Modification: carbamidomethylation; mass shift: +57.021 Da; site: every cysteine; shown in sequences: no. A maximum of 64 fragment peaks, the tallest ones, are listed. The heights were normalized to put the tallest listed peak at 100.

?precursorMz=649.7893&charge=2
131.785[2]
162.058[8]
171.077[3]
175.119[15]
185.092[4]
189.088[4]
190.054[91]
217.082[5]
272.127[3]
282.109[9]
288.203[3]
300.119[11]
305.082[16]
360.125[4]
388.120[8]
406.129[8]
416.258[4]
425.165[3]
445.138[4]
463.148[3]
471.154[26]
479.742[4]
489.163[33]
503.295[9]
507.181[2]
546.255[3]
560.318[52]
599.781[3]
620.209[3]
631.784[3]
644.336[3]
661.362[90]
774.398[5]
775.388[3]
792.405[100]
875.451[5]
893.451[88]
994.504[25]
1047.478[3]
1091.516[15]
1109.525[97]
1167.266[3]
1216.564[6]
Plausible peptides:
  (ac)-M(ox)DTTMTGSQIR (prob. 99%)
Formula: C50H87N15O21S2; Error: -0.1 ppm; Species: Trichoplusia ni; Measured neutral mass: 1297.564 Da; Order taken from the database: none
Fragment ions: 175.119 -> y1 | 288.203 -> y2 | 416.258 -> y3 | 503.295 -> y4 | 560.318 -> y5 | 661.362 -> y6 | 792.405 -> y7 | 893.451 -> y8 | 994.504 -> y9 | 1109.525 -> y10 | 190.054 -> b1 | 305.082 -> b2 | 406.129 -> b3 | 507.181 -> b4 | 644.336 -> y6-NH3 | 774.398 -> y7-H2O | 775.388 -> y7-NH3 | 875.451 -> y8-H2O | 1091.516 -> y10-H2O | 546.255 -> y10-H2O^2 | 388.120 -> b3-H2O | 489.163 -> b4-H2O | 620.209 -> b5-H2O | 162.058 -> a1 | 189.088 -> int DT-CO | 217.082 -> int DT

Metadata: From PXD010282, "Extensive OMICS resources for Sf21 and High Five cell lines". Species listed for the study: Spodoptera frugiperda and Trichoplusia ni. Experimental condition: strain: High Five; material: cells; extract: tryptic peptides, high pH reversed-phase prefractionated; method: MaxQuant Andromeda peak list, HCD FTMS. Digest: trypsin. These are deconvoluted peaks, so an ion of higher charge, the precursor included, can appear at its 1+ m/z.